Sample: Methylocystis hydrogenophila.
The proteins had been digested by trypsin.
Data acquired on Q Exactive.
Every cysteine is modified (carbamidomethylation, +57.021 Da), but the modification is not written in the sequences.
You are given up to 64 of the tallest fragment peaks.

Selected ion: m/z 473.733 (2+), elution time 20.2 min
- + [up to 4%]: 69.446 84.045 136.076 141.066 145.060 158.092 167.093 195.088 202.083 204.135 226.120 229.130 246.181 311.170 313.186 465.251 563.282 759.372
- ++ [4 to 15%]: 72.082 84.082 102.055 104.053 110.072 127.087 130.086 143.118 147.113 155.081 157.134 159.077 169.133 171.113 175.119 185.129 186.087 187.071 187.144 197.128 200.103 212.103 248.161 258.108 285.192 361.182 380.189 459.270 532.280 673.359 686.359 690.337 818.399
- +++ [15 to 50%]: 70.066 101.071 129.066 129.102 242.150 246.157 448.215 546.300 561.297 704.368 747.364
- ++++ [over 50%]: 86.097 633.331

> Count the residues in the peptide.
10 residues in total.

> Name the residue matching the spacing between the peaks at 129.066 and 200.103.
It works out to 71.037, which fits alanine (A) (residue mass 71.037).

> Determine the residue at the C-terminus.
Arginine (R).

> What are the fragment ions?
175.119 -> y1 | 246.157 -> y2 | 361.182 -> y3 | 448.215 -> y4 | 561.297 -> y5 | 690.337 -> y6 | 747.364 -> y7 | 818.399 -> y8 | 129.066 -> b2 | 200.103 -> b3 | 158.092 -> y1-NH3 | 229.130 -> y2-NH3 | 101.071 -> a2 | 159.077 -> int(GE-CO) | 187.071 -> int(GE) | 258.108 -> int(AGE) | 84.045 -> immonium E-H2O | 86.097 -> immonium L/I | 102.055 -> immonium E

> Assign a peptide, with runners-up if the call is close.
GAAGELSDAR
Confidence in the match: secure, 99%
Likely co-fragmented peptide: AGLASSGQVR [z=2] - 242.150 -> b3 | 313.186 -> b4 | 459.270 -> y4 | 546.300 -> y5 | 633.331 -> y6 | 704.368 -> y7